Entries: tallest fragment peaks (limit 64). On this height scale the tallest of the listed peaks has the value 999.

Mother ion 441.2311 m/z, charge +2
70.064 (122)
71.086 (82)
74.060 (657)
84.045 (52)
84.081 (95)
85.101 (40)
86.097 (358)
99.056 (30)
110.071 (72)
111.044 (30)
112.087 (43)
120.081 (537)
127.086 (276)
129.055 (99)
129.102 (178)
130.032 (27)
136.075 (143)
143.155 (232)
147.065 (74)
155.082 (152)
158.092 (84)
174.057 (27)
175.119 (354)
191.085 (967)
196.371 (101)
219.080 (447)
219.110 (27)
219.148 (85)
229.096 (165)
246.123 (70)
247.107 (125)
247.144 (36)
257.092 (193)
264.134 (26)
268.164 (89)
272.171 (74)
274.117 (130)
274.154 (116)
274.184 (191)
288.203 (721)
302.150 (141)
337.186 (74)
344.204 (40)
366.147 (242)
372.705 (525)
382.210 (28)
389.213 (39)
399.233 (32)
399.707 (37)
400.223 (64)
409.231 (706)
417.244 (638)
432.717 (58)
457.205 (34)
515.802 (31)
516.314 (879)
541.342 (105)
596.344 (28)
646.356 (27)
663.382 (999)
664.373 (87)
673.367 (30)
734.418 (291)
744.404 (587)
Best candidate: M(ox)AFVELR - very strong, 99%
Modifications: oxidation on M1 | Formula: C39H64N10O11S | Monoisotopic mass: 880.4477 Da | Precursor mass error: -0.0 ppm | Explained intensity: 60% | Bond coverage: 6 of 6 | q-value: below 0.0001 | From protein: Aspartate--tRNA ligase, cytoplasmic (SMACR_00193, A0A8S9A0Y6) | Protein positions: 128-134 | Neutral mass: 880.448 Da | Order not shown by the fragments: none
What each peak is: immonium E-H2O at 84.045 | immonium L/I at 86.097 | immonium R-NH3 at 112.087 | immonium F at 120.081 | b2-CH4SO at 155.082 | y1-NH3 at 158.092 | y1 at 175.119 | a2 at 191.085 | b2 at 219.080 | int FV-CO at 219.148 | int FV at 247.144 | y2 at 288.203 | b3-CH4SO at 302.150 | b3 at 366.147 | y3-H2O at 399.233 | precursor-CH4SO++ at 409.231 | y3 at 417.244 | precursor-NH3++ at 432.717 | y4 at 516.314 | y5-NH3 at 646.356 | y5 at 663.382 | y6 at 734.418

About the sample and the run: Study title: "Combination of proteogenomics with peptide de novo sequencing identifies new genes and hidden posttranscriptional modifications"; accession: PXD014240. Species of origin: Sordaria macrospora. The sample: strain: R19027 (wild type); genotype: wild type; genome: PRJNA391581; material: mycelium; time: 7 days; medium: BMM liquid medium; method: trypsin digestion, pH 8. Digestion was done with trypsin.